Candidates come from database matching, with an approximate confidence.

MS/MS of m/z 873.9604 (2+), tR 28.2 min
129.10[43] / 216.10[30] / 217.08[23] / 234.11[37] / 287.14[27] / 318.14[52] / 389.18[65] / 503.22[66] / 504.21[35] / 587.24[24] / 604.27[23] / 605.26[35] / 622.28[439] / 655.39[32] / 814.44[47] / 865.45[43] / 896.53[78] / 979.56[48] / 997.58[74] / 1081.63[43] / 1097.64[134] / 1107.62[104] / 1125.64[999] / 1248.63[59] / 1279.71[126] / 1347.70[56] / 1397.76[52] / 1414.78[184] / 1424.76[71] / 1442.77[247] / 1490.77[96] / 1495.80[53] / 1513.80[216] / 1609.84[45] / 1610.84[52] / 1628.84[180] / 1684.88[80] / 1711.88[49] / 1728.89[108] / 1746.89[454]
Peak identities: y2 +NT (234.11); y6 (622.28); y11 (1248.63); y12 +V (1347.70); b6 (655.39); b8 +IQ (896.53); b9 +T (997.58); b10 +Q (1125.64); b12 +PG (1279.71); b13 +Y (1442.77); b14 +A (1513.80); b15^2+ +N (814.44); y2-H2O (216.10); y2-NH3 (217.08); y3-H2O (287.14); y6-H2O (604.27); b9-H2O (979.56); b10-H2O (1107.62); b13-H2O (1424.76); b14-H2O (1495.80); b15-H2O (1609.84); a10 (1097.64); a13 (1414.78); p-NH3^2+ (865.45); int(PGY) (318.14); int(PGYA) (389.18); int(PGYAN) (503.22); b15-H2O isotope (1610.84)
Peptide: EAAKVRIQTQPGYANT
Confidence: 0.99
PTMs: none
Molecular formula: C75H123N23O25
Matched intensity: 74%
Bond coverage: 10 of 15
From protein: Solute carrier family 25 member 3 (SLC25A3, Q00325)
Location: 184-199
Protein's organism: Homo sapiens
Measured neutral mass: 1745.906 Da
Order not shown by the fragments: E1-K4, I7-Q8, P11-G12

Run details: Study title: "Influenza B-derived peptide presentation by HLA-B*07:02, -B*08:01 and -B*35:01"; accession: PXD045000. Material from Homo sapiens was analysed. Conditions of this sample: strain: C1R.B*07:02; material: B-lymphoblastoid cells; genotype: transfected with HLA-B*07:02; treatment: uninfected; extract: HLA class I peptides immunopurified with W6/32 antibody; fraction: pool 8. Protease treatment was omitted before the peptides were measured. Data acquired on Q Exactive.